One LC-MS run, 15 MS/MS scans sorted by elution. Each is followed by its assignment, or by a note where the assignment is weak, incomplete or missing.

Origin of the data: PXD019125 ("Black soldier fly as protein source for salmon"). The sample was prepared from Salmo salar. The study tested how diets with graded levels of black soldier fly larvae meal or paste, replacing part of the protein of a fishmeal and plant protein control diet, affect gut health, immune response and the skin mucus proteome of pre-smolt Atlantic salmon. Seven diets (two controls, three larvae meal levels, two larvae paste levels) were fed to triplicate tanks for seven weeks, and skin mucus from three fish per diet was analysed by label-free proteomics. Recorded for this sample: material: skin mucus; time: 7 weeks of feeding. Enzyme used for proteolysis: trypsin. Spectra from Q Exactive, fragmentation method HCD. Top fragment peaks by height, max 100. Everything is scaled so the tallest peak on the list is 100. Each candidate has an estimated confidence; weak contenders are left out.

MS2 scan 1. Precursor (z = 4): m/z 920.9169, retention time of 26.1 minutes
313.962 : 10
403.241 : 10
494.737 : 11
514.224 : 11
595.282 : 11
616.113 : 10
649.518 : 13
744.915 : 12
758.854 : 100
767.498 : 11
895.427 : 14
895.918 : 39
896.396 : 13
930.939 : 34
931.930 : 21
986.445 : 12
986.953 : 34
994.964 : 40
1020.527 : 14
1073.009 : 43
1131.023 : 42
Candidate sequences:
  FAC[Carbamidomethyl]GPNEKC[Carbamidomethyl]QVQDGVQAC[Carbamidomethyl]IPMSTGTC[Carbamidomethyl]HVSGARR via the M+2 peak: 55%
Labelled peaks:
758.854: y14(2+)
895.427: y16(2+)
930.939: y17(2+)
994.964: y18(2+)
1073.009: y20(2+)
986.445: y18-NH3(2+)
986.953: y18-NH3(2+) 13C

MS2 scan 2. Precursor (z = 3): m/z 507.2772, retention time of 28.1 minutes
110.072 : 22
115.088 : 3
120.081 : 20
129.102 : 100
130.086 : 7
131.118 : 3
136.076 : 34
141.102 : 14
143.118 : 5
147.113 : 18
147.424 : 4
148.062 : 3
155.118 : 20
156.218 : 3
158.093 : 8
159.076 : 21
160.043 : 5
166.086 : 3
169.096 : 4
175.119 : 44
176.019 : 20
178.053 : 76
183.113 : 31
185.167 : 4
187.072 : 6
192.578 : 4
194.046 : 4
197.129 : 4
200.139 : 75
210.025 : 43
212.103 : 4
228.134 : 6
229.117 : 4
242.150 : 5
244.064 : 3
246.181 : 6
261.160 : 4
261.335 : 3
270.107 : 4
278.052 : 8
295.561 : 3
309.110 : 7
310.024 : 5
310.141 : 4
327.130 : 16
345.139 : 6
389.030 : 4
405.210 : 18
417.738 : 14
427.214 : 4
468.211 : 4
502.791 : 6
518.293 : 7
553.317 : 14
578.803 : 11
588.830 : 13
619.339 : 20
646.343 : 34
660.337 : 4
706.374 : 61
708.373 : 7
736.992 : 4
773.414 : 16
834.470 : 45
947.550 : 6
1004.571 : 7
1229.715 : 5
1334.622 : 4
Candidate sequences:
  NLDATGIKSTLTER via the M+1 peak: 99%
Calculated monoisotopic mass: 1517.8049 Da; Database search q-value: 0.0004; Stretches of unproven order: N1-L2, T12-E13
Labelled peaks:
175.119: y1
405.210: y3
518.293: y4
619.339: y5
706.374: y6
834.470: y7
417.738: y7(2+)
947.550: y8
1004.571: y9
502.791: y9(2+)
553.317: y10(2+)
588.830: y11(2+)
646.343: y12(2+)
228.134: b2
158.093: y1-NH3
200.139: a2
345.139: int DATG

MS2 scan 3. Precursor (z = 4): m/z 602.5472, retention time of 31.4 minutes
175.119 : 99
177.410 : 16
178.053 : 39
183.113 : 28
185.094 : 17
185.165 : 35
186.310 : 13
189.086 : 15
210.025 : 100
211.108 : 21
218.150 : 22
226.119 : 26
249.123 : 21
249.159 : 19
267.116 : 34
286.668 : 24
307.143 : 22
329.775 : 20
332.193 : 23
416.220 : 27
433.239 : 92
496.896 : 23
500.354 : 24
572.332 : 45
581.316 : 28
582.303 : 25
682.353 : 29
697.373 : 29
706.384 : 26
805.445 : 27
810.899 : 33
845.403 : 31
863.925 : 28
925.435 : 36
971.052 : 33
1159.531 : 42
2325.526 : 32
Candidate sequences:
  LNNKFEEGSVKFSEDTFTNAK via the M+2 peak: 90%
Calculated monoisotopic mass: 2404.1547 Da; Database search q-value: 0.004; Stretches of unproven order: L1-K11, E14-F17, A20-K21
Labelled peaks:
218.150: y2
332.193: y3
433.239: y4
925.435: y8
1159.531: y10
416.220: b11(3+)
697.373: b12(2+)
211.108: b2-NH3

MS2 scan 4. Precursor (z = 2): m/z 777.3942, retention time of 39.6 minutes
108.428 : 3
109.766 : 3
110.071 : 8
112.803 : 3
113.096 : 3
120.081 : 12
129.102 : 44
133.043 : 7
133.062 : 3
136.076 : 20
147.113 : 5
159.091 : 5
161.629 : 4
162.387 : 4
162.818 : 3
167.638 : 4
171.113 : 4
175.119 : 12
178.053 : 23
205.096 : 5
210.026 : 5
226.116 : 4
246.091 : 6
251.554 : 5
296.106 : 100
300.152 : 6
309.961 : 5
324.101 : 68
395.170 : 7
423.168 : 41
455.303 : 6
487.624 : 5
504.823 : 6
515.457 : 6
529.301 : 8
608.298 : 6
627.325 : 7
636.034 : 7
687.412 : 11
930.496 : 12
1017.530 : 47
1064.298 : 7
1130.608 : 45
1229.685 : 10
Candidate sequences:
  C[Carbamidomethyl]YVLSQDLTINAR via the M+1 peak: 99%
Calculated monoisotopic mass: 1551.7715 Da; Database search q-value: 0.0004; Stretches of unproven order: C1-Y2, Q6-D7, L8-A12
Labelled peaks:
175.119: y1
687.412: y6
930.496: y8
1017.530: y9
1130.608: y10
1229.685: y11
324.101: b2
423.168: b3
133.043: a1
296.106: a2
395.170: a3
136.076: imm(Y)

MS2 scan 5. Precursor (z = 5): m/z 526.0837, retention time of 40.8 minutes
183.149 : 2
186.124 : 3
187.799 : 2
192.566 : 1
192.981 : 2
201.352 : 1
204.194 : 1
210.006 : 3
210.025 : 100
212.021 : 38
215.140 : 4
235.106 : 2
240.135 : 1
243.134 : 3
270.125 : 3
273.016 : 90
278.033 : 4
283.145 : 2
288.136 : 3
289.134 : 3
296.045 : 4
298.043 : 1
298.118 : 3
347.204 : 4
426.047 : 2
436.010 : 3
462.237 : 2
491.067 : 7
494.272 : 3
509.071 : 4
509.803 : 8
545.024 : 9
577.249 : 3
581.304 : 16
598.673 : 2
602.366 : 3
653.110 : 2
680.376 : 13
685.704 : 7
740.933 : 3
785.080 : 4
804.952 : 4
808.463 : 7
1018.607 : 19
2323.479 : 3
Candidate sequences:
  AAIEWFDGKEFQGKPLKVSFATR via the M+1 peak: 90%
Calculated monoisotopic mass: 2624.3751 Da; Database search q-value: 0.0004; Stretches of unproven order: A1-W5, F6-Q12, G13-K14, P15-L16, A21-R23
Labelled peaks:
347.204: y3
494.272: y4
581.304: y5
680.376: y6
808.463: y7
1018.607: y9
509.803: y9(2+)
602.366: y11(2+)
685.704: y18(3+)

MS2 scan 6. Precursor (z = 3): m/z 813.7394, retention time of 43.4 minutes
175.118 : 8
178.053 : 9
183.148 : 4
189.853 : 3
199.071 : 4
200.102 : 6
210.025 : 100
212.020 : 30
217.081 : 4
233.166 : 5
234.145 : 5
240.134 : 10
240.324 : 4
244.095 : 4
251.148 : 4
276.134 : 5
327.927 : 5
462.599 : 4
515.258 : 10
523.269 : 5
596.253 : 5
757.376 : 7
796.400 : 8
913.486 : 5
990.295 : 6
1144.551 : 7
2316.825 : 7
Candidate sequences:
  EKFGAVFLWDTGSSVGEISGHSK via the M+1 peak: 60%
Labelled peaks:
234.145: y2
515.258: y5
757.376: y7
913.486: y9
1144.551: y12
796.400: y8-H2O
240.134: b2-H2O

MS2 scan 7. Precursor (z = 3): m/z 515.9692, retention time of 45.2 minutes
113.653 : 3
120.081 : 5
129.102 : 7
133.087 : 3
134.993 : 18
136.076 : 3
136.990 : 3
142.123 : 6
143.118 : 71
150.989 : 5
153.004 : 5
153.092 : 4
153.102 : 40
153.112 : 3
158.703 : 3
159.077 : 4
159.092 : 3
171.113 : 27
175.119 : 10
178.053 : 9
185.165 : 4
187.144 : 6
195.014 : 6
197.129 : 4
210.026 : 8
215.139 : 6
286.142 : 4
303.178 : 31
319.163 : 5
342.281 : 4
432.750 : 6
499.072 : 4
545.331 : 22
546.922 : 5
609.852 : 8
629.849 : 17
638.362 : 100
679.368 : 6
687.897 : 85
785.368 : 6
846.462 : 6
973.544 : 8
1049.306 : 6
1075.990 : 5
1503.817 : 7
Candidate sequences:
  GLVGEIIKRFEQR via the M+1 peak: 99%
Calculated monoisotopic mass: 1543.8835 Da; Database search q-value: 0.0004; Stretches of unproven order: G1-L2, I6-E11
Labelled peaks:
175.119: y1
303.178: y2
545.331: y8(2+)
609.852: y9(2+)
638.362: y10(2+)
687.897: y11(2+)
171.113: b2
846.462: y6-NH3
629.849: y10-NH3(2+)
153.102: b2-H2O
143.118: a2
286.142: int VGE
120.081: imm(F)

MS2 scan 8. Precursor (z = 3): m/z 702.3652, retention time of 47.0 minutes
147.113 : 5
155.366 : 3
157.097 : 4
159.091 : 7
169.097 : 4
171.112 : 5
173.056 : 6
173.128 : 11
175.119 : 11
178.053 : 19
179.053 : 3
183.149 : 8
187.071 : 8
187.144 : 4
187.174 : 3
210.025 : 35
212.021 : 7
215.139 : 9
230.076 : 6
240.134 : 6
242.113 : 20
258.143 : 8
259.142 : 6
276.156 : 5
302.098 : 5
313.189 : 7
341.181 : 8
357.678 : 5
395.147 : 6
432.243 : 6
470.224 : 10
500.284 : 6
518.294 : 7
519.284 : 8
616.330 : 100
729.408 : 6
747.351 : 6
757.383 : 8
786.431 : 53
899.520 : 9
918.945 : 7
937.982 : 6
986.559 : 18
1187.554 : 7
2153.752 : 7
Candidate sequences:
  ELKFELGDGESLGLPSGVEK via the M+1 peak: 99%
Calculated monoisotopic mass: 2103.0736 Da; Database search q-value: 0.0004; Stretches of unproven order: E1-F4, E5-E10, G17-V18
Labelled peaks:
147.113: y1
276.156: y2
432.243: y4
519.284: y5
616.330: y6
729.408: y7
786.431: y8
899.520: y9
986.559: y10
518.294: b4
258.143: y2-H2O
500.284: b4-H2O
1187.554: b11-H2O
215.139: a2
157.097: int GV
171.112: int LG
173.056: int GD
187.071: int GE
230.076: int GDG
242.113: int PSG
302.098: int DGE
341.181: int PSGV
470.224: int PSGVE

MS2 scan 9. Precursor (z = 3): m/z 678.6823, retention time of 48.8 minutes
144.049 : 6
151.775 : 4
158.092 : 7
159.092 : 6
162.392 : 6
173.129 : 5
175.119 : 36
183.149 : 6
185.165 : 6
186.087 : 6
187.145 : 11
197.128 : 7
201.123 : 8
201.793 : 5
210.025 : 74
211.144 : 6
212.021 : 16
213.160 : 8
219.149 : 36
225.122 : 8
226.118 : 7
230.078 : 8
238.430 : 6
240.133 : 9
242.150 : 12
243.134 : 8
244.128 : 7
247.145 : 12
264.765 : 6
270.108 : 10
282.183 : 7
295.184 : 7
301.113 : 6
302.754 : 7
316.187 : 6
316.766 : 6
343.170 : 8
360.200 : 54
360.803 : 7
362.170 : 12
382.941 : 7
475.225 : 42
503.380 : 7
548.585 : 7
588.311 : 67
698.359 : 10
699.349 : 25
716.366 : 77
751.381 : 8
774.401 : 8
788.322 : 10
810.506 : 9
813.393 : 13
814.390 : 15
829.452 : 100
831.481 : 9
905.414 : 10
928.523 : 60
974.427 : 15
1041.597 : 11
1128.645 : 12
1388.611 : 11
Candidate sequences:
  VFDATADNASLVLQIDNAR via the M+1 peak: 99%
Calculated monoisotopic mass: 2032.0225 Da; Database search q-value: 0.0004; Stretches of unproven order: V1-F2, A4-A9, N17-A18
Labelled peaks:
175.119: y1
360.200: y3
475.225: y4
588.311: y5
716.366: y6
829.452: y7
928.523: y8
1041.597: y9
1128.645: y10
247.145: b2
362.170: b3
905.414: b9
158.092: y1-NH3
343.170: y3-NH3
698.359: y6-H2O
699.349: y6-NH3
974.427: b10-H2O
219.149: a2
173.129: int SL-CO
185.165: int LV-CO
186.087: int NA
201.123: int SL
213.160: int LV
226.118: int ATA-H2O
230.078: int DN
242.150: int LQ
244.128: int ATA
301.113: int ADN

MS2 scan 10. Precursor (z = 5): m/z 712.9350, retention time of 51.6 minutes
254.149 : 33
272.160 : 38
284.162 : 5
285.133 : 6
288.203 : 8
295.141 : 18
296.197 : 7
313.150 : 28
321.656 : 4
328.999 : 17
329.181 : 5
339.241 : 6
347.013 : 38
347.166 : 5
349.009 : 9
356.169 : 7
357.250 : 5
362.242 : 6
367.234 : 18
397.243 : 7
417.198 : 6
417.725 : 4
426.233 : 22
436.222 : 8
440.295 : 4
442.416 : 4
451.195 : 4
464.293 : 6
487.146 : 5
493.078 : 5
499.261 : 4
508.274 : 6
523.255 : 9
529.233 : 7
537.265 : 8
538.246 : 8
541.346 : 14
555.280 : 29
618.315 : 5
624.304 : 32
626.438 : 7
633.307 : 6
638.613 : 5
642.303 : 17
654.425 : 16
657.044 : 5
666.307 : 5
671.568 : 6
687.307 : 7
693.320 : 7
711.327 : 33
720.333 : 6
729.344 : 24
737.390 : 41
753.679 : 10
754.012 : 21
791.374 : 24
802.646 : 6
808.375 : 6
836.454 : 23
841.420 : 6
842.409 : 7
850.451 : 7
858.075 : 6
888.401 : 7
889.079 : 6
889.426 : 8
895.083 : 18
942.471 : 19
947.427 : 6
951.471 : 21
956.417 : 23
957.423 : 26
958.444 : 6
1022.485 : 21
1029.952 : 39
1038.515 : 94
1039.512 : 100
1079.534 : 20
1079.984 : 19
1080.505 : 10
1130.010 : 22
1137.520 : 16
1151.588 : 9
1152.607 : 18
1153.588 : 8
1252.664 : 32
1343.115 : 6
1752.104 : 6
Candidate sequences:
  PSQLESSMQSLITVFHC[Carbamidomethyl]YADKDGDC[Carbamidomethyl]NTLSKK via the M+1 peak: 98%
Calculated monoisotopic mass: 3558.6429 Da; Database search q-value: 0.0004; Stretches of unproven order: S2-Q3, M8-Q9, S10-L11, T13-V14, H16-D20, G23-D24, N26-L28, S29-K31
Labelled peaks:
362.242: y3
850.451: y7
1022.485: y9
1137.520: y10
633.307: y11(2+)
956.417: y16(2+)
1029.952: y17(2+)
1130.010: y19(2+)
753.679: y19(3+)
791.374: y20(3+)
858.075: y22(3+)
693.320: y30(5+)
313.150: b3
426.233: b4
555.280: b5
642.303: b6
729.344: b7
808.375: b21(3+)
957.423: b25(3+)
947.427: y16-H2O(2+)
295.141: b3-H2O
537.265: b5-H2O
538.246: b5-NH3
624.304: b6-H2O
711.327: b7-H2O
329.181: int SQL
417.198: int LESS
754.012: y19(3+) 13C

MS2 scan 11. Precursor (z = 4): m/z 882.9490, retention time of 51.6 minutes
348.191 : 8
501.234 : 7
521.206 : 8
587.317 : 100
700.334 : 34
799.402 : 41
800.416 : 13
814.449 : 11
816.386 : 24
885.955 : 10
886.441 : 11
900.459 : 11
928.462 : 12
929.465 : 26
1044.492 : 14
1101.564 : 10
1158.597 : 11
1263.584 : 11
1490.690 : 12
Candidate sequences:
  DAGRGTAAVESLNSEGLKPLFQQLDINDPESVR via the M+2 peak: 75%
  DAGRGTAAVESLN[Deamidated]SEGLKPLFQQLDINDPESVR via the M+1 peak: 10%
The extra dalton could be deamidation or an isotope peak.
Labelled peaks (top candidate):
587.317: y5
816.386: y7
929.465: y8
1044.492: y9
885.955: y15(2+)
800.416: y21(3+)
700.334: b8
799.402: b9
928.462: b10
900.459: a10

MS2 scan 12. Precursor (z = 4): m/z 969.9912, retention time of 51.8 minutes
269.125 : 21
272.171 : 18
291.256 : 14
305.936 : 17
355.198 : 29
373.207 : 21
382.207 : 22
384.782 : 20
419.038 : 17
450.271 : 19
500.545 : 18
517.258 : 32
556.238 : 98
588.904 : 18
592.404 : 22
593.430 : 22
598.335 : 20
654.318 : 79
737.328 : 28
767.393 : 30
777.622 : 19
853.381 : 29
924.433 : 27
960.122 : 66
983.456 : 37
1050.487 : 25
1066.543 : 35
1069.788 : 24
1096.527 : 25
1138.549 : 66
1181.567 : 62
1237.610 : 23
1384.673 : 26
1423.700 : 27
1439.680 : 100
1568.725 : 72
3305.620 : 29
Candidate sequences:
  LGQTLTITGIPNSEATHFVINVGNSEDDIALHMNPR via the M+2 peak: 45%
  LGQTLTITGIPN[Deamidated]SEATHFVINVGNSEDDIALHMNPR via the M+1 peak: 10%
The extra dalton could be deamidation or an isotope peak.
Labelled peaks (top candidate):
272.171: y2
517.258: y4
654.318: y5
767.393: y6
1066.543: y9
1181.567: y10
1568.725: y14
382.207: b4-H2O
373.207: int TITG

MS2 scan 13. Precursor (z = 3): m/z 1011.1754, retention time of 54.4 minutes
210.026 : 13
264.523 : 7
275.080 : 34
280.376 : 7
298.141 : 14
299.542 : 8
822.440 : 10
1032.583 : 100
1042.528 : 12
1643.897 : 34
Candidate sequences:
  NC[Carbamidomethyl]PEAMIC[Carbamidomethyl]IIANPVNSTIPITSEVMKK via the M+1 peak: 60%
Labelled peaks:
822.440: y7
1032.583: y9
1643.897: y15
275.080: b2
298.141: int PEA

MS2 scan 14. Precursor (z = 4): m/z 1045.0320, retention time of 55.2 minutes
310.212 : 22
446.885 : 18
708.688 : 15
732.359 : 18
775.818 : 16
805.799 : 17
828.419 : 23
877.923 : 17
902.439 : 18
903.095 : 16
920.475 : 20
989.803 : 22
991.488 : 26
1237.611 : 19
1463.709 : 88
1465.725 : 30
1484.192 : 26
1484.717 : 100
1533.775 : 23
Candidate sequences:
  SALPVLTETVVVPYTGGVDETNKNLDPEVFYHATAC[Carbamidomethyl]LR via the M+1 peak: 60%
Labelled peaks:
828.419: y7
991.488: y8
1237.611: y10
1463.709: y12
732.359: y12(2+)
903.095: y24(3+)
1484.192: y26(2+)
989.803: y26(3+)
310.212: int LPV

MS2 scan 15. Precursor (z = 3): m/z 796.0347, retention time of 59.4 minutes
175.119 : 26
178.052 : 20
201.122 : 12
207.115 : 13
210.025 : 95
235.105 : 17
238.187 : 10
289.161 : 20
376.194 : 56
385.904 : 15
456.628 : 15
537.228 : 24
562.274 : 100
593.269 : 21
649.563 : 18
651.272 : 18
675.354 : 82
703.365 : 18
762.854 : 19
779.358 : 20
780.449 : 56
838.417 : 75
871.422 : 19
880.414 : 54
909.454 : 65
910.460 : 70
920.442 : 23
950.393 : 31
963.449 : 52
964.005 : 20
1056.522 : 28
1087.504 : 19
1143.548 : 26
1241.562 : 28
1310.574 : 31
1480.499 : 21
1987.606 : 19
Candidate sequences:
  DRYSASSLTMESFAYLWSGGR via the M+2 peak: 90%
Calculated monoisotopic mass: 2383.0903 Da; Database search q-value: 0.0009; Stretches of unproven order: D1-A5, S6-L8, T9-E11
Labelled peaks:
175.119: y1
289.161: y3
376.194: y4
562.274: y5
675.354: y6
838.417: y7
909.454: y8
1056.522: y9
1143.548: y10
593.269: b5
880.414: b8
963.449: b9-H2O
1310.574: b12-H2O
201.122: int SL
235.105: int SF
910.460: y8 13C